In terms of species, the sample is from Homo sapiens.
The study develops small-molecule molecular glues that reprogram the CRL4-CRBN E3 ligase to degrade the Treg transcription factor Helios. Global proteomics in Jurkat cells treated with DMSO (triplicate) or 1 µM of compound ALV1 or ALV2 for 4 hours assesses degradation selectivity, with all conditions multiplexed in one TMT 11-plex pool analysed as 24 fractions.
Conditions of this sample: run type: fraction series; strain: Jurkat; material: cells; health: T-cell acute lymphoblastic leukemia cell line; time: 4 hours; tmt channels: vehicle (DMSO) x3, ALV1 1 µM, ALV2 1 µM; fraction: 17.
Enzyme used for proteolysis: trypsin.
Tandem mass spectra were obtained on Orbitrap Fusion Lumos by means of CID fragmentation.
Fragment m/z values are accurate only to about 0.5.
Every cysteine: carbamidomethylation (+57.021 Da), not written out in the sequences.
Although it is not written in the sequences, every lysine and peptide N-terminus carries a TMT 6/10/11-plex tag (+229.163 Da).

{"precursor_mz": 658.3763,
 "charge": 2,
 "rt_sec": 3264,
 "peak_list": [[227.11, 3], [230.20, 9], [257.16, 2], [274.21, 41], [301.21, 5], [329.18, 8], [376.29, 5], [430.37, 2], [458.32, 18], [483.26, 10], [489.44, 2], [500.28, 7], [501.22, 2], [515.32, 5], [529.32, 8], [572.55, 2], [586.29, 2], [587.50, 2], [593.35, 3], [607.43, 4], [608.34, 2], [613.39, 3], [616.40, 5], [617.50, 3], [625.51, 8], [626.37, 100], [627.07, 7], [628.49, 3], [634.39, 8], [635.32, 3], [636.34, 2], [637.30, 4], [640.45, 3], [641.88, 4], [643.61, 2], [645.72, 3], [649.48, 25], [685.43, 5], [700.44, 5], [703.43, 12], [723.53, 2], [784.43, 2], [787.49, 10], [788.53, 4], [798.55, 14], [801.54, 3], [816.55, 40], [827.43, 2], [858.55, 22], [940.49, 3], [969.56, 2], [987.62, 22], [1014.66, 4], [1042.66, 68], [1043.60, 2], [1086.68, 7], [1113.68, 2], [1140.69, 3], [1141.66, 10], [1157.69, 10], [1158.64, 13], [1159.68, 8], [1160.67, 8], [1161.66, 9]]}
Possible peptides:
1. VEASSLPEVR	0.99
PTMs: only the fixed ones | Elemental formula: C54[13C]4H99N14[15N]O19 | Share of listed intensity explained: 57% | Backbone bonds with an ion: 8 of 9 | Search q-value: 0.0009 | Protein: La-related protein 7 (LARP7, Q4G0J3) | Location: 282-291 | Measured neutral mass: 1314.738 Da
Ions assigned: 274.21 -> y2, 500.28 -> y4, 613.39 -> y5, 700.44 -> y6, 787.49 -> y7, 858.55 -> y8, 987.62 -> y9, 329.18 -> b1, 458.32 -> b2, 529.32 -> b3, 616.40 -> b4, 703.43 -> b5, 816.55 -> b6, 1042.66 -> b8, 1141.66 -> b9, 257.16 -> y2-17, 483.26 -> y4-17, 969.56 -> y9-18, 685.43 -> b5-18, 798.55 -> b6-18, 301.21 -> a1, 430.37 -> a2, 1014.66 -> a8, 649.48 -> prec-18^2, 501.22 -> y4+i, 1043.60 -> b8+i